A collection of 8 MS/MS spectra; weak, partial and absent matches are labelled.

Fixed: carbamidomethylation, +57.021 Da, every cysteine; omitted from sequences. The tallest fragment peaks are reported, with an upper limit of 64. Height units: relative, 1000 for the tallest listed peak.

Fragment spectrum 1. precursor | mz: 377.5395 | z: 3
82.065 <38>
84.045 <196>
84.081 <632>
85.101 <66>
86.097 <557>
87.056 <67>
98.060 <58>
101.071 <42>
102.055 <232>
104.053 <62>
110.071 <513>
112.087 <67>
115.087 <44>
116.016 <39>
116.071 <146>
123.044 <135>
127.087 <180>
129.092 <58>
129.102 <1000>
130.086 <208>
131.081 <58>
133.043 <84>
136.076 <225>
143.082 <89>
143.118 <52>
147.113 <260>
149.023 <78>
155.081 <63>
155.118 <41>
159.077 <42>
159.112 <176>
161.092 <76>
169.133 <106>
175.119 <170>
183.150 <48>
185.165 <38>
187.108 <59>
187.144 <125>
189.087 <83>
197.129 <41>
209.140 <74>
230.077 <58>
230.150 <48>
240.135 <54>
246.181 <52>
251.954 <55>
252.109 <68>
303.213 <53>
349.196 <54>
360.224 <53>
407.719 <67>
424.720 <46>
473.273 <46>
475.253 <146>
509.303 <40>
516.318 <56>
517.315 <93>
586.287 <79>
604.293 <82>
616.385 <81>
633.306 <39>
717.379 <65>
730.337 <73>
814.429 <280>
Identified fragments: 147.113 y1 +K, 246.181 y2 +V, 360.224 y3 +N, 475.253 y4 +D, 604.293 y5 +E, 717.379 y6 +L, 814.429 y7 +P, 407.719 y7(2+), 189.087 b2 +ST, 129.102 y1-18, 130.086 y1-17, 586.287 y5-18, 509.303 b5-18, 161.092 a2, 84.045 imm. E-18, 84.081 imm. K-17, 86.097 imm. L/I, 87.056 imm. N, 102.055 imm. E
Leading candidate: STKPLEDNVK
Certainty: 99%

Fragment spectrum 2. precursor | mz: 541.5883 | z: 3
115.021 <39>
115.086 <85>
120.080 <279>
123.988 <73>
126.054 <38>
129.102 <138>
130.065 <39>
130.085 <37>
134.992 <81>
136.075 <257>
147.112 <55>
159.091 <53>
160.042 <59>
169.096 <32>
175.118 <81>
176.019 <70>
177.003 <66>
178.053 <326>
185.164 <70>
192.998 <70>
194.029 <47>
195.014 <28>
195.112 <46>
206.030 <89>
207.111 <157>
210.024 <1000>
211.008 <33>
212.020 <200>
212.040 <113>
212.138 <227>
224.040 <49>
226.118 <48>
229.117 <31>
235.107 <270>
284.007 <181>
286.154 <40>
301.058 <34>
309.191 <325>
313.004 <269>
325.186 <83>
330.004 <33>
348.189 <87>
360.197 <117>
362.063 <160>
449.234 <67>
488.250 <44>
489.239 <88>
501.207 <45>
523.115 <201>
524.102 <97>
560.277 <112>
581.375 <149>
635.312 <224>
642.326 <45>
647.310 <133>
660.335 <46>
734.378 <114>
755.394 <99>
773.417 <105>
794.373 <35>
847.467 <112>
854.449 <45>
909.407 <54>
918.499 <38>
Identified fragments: 175.118 y1 +R, 360.197 y3 +AN, 489.239 y4 +E, 560.277 y5 +A, 647.310 y6 +S, 794.373 y7 +F, 909.407 y8 +D, 286.154 b2 +VW, 120.080 imm. F, 159.091 imm. W
Leading candidate: VWNQSVDFSAEANR
Certainty: 90%

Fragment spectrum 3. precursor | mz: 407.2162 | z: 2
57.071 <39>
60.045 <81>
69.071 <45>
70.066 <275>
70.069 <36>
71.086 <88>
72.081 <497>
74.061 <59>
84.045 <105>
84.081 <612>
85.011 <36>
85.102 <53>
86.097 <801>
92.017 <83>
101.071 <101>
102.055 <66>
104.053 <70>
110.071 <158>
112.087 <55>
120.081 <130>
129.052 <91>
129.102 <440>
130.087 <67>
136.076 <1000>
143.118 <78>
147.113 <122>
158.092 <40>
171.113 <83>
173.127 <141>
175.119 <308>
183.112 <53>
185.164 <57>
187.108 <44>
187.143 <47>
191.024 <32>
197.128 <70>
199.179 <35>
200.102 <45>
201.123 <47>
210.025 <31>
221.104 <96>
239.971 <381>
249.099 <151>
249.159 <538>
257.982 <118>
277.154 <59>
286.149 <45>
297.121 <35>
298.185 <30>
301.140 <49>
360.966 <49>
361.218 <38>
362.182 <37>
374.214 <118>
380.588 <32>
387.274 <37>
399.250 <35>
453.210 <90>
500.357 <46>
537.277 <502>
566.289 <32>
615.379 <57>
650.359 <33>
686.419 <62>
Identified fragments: 175.119 y1 +R, 537.277 y5, 650.359 y6 +L, 277.154 b2 +YL, 158.092 y1-17, 286.149 y3-17, 249.159 a2, 60.045 imm. S, 86.097 imm. L/I, 112.087 imm. R-17, 120.081 imm. F, 136.076 imm. Y
Leading candidate: YLSFAGR
Certainty: 80%

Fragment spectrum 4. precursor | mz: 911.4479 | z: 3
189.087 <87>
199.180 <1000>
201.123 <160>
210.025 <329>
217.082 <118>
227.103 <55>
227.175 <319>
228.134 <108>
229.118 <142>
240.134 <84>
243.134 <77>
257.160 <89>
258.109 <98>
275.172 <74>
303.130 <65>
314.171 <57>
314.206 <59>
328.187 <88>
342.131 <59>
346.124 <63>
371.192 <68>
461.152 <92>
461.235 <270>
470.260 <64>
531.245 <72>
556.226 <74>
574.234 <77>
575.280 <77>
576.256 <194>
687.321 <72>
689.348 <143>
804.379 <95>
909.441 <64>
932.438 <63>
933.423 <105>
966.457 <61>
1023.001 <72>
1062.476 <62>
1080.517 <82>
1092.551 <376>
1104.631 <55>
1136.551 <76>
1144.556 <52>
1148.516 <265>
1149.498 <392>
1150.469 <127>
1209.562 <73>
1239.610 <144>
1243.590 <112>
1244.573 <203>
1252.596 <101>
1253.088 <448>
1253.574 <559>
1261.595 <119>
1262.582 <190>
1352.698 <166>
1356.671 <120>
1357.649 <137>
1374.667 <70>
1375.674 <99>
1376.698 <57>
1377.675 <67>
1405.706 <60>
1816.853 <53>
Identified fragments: 1243.590 y9, 1356.671 y10 +L, 1816.853 y15, 1023.001 y17(2+) +VE
Leading candidate: NVIDVFVENGMGTLKKYEEDFER
Certainty: 60%

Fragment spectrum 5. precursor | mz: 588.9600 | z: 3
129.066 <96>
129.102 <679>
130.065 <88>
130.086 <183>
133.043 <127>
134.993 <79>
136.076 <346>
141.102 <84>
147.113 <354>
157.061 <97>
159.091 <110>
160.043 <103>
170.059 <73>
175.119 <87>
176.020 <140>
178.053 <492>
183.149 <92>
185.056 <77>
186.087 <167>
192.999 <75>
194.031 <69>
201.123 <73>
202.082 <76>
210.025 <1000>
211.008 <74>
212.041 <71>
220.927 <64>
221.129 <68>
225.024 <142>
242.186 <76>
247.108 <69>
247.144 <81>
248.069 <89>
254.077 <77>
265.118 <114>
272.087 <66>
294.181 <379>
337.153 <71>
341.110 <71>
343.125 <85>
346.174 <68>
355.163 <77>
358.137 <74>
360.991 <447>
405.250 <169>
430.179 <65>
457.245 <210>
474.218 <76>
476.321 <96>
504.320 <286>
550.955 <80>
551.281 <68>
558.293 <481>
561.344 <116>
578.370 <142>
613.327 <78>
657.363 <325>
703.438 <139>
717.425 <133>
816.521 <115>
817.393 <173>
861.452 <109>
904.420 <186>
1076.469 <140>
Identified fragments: 147.113 y1 +K, 294.181 y2 +F, 457.245 y3 +Y, 558.293 y4 +T, 657.363 y5 +V, 817.393 y6 +C, 904.420 y7 +S, 1076.469 y9 +GD, 242.186 b2 +KI, 405.250 b3 +Y, 504.320 b4 +V, 561.344 b5 +G, 861.452 b8 +QGD, 129.102 y1-18, 130.086 y1-17, 476.321 a4, 358.137 int GQGD, 133.043 imm. C(cam), 136.076 imm. Y
Leading candidate: KIYVGQGDSCVTYFK
Certainty: 99%

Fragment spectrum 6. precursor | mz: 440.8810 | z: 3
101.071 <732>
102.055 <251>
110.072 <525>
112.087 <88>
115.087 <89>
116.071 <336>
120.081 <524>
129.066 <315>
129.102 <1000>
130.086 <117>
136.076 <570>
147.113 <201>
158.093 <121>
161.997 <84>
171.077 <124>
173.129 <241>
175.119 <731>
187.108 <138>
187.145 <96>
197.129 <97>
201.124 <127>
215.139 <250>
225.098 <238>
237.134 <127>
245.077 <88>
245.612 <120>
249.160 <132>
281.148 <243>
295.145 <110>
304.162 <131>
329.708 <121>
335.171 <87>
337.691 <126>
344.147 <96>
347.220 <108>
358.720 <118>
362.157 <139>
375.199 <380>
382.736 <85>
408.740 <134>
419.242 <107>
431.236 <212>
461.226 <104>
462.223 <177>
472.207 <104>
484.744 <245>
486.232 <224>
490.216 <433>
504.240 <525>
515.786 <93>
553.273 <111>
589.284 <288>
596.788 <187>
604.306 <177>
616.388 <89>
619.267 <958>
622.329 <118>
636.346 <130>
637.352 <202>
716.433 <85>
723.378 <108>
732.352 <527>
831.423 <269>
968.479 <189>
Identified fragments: 175.119 y1 +R, 304.162 y2 +E, 375.199 y3 +A, 504.240 y4 +E, 619.267 y5 +D, 732.352 y6 +L, 831.423 y7 +V, 968.479 y8 +H, 484.744 y8(2+), 553.273 y9(2+) +H, 596.788 y10(2+) +S, 129.066 b2 +GA, 490.216 b5 +SHH, 245.612 b5(2+), 589.284 b6 +V, 295.145 b6(2+), 158.093 y1-17, 486.232 y4-18, 472.207 b5-18, 101.071 a2, 462.223 a5, 225.098 int SH, 237.134 int HV, 245.077 int DE, 344.147 int SHH-18, 362.157 int SHH, 461.226 int SHHV, 102.055 imm. E, 110.072 imm. H, 112.087 imm. R-17
Leading candidate: GASHHVLDEAER
Certainty: 99%

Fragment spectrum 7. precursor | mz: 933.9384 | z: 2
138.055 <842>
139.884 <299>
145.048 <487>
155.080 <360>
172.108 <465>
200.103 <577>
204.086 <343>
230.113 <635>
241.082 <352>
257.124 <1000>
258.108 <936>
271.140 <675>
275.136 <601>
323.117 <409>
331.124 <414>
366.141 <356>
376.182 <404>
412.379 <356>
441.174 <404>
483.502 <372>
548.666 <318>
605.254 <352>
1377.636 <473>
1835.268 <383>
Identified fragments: 275.136 y2 +QQ, 376.182 y3 +T, 605.254 y5 +DN, 200.103 b2 +QA, 271.140 b3 +A, 1377.636 b14, 257.124 y2-18, 258.108 y2-17, 172.108 a2, 331.124 int DNT
Leading candidate: QAATTSSGKDTTIDNTQQ
Certainty: 90%

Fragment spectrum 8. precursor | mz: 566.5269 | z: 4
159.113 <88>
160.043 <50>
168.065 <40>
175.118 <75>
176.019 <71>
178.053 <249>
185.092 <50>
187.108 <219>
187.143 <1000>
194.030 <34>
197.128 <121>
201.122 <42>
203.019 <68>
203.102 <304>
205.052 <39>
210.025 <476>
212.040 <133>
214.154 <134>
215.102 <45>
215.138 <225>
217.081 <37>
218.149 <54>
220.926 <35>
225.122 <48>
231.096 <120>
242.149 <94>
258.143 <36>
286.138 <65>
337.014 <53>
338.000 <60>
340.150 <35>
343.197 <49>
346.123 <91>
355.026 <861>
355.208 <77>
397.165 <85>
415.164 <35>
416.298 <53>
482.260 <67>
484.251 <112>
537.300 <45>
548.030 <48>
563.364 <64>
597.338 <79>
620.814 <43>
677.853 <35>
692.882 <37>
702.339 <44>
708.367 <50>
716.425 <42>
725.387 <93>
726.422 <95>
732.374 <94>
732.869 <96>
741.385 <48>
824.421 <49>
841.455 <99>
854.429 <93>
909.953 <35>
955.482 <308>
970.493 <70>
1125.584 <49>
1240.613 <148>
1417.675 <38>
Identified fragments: 175.118 y1 +R, 416.298 y3 +LK, 563.364 y4 +F, 726.422 y5 +Y, 841.455 y6 +D, 970.493 y7 +E, 1417.675 y11, 909.953 y15(2+), 231.096 b2 +TE, 346.123 b3 +D, 355.208 y5-17(2+), 824.421 y6-17, 203.102 a2
Leading candidate: TEDVTATKGNEFEDYFLKR
Certainty: 99%

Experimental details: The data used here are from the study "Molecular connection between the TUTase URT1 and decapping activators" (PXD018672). The specimen is from Arabidopsis thaliana. For digestion, trypsin was used.